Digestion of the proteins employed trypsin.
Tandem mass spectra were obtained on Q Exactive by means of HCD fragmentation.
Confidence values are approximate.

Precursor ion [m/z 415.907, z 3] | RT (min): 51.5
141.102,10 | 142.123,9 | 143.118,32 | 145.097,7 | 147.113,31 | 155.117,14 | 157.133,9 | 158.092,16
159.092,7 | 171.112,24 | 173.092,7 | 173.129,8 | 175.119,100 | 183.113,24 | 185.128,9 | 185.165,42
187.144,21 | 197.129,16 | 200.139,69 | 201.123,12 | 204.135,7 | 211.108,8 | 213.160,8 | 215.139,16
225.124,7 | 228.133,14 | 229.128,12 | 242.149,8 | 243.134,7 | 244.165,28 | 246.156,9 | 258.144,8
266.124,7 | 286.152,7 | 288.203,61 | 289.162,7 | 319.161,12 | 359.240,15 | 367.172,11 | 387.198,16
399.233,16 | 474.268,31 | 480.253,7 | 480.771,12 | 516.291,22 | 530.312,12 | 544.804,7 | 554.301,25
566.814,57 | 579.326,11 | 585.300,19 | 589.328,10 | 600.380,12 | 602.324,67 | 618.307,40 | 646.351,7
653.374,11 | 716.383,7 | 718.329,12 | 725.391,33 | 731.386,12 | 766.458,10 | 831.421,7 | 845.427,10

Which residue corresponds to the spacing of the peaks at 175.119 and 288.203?
With a residue mass of 113.084, leucine or isoleucine (L/I) matches the gap of 113.084.

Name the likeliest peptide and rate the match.
ITAH(+57.02)LVHELR (confidence 90%)

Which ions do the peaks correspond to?
175.119 -> y1; 288.203 -> y2; 566.814 -> y9^2; 554.301 -> y4; 516.291 -> y8^2; 187.144 -> a2; 215.139 -> b2; 197.129 -> b2-H2O; 158.092 -> y1-NH3; 399.233 -> y3-H2O; 480.771 -> y7^2; 653.374 -> y5; 367.172 -> internal TAH(+57.02); 766.458 -> y6; 480.253 -> b4

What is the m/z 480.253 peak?
The signal at m/z 480.253 is annotated b4: the first 4 residues (ITAH), charge 1+.